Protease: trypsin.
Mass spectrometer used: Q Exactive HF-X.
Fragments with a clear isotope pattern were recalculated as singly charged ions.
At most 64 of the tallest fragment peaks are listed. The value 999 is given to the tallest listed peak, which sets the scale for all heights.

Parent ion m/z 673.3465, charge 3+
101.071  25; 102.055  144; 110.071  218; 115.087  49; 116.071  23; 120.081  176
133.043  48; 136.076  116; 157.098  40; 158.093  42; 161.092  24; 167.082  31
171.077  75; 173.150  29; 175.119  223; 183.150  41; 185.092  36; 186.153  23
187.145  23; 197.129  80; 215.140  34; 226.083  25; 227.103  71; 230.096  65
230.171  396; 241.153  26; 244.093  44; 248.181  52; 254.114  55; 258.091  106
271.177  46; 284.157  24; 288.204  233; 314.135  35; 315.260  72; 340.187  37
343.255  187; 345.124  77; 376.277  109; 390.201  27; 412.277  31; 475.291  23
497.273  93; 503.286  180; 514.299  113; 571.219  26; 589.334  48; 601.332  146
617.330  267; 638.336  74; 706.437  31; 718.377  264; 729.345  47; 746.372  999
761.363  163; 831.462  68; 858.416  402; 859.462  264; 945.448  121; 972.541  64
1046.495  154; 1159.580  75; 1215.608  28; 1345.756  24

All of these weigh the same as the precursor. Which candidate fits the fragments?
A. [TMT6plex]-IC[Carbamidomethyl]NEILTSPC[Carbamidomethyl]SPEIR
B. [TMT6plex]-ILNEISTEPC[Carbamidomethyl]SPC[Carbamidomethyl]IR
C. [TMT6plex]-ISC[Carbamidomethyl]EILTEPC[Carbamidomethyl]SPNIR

A, that is, [TMT6plex]-IC[Carbamidomethyl]NEILTSPC[Carbamidomethyl]SPEIR.

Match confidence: 99%
Fragment annotation:
746.37  b4
858.42  y7
230.17  whole tag
617.33  b3
718.38  a4
859.46  b5
288.20  y2
175.12  y1
343.26  b1
503.29  b2
761.36  y6
1046.50  y9
601.33  y5
102.06  imm(E)
945.45  y8
514.30  y4
258.09  int. PC[Carbamidomethyl]
497.27  y4-17
197.13  int. LT-18
345.12  int. SPC[Carbamidomethyl]
1159.58  y10
315.26  a1
227.10  int. PE
831.46  a5
230.10  int. PC[Carbamidomethyl]-28
972.54  b6
589.33  a3
133.04  imm(C(cam))
729.35  b4-17
271.18  y2-17
244.09  int. NE
158.09  y1-17
157.10  int. SP-28
340.19  int. PEI
185.09  int. SP
314.14  int. SPE
215.14  int. LT
167.08  int. SP-18
571.22  int. PC[Carbamidomethyl]SPE
226.08  int. NE-18
187.15  int. LT-28
475.29  a2